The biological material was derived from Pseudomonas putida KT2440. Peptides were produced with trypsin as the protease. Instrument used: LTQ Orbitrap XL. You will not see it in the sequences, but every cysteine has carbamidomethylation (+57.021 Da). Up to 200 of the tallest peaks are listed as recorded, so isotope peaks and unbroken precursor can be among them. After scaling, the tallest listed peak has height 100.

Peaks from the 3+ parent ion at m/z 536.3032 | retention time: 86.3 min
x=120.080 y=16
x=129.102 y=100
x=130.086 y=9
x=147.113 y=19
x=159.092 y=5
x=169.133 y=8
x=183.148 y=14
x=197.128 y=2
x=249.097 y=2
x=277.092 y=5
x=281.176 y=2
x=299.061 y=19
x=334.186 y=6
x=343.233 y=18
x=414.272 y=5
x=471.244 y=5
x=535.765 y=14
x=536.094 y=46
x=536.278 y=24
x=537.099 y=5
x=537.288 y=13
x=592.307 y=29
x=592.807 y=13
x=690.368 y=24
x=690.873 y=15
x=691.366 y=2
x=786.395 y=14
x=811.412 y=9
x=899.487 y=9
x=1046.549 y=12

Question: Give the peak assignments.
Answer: y1 +K (147.113) | y3 +PV (343.233) | y4 +A (414.272) | y7 +NEE (786.395) | y8 +I (899.487) | y9 +F (1046.549) | y10^2 +H (592.307) | y12^2 +PV (690.368) | b5^2 (281.176) | y1-18 (129.102) | y1-17 (130.086) | internal-VP-28 (169.133) | internal-VP (197.128) | internal-PVH (334.186) | imm(F) (120.080) | y10^2 13C (592.807) | y12^2 13C (690.873)

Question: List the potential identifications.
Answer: KVPVHFINEEAPVK
Reliability: very strong
Competing matches: none found

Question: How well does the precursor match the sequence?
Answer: The expected m/z is 536.3032, making the error -0.1 ppm.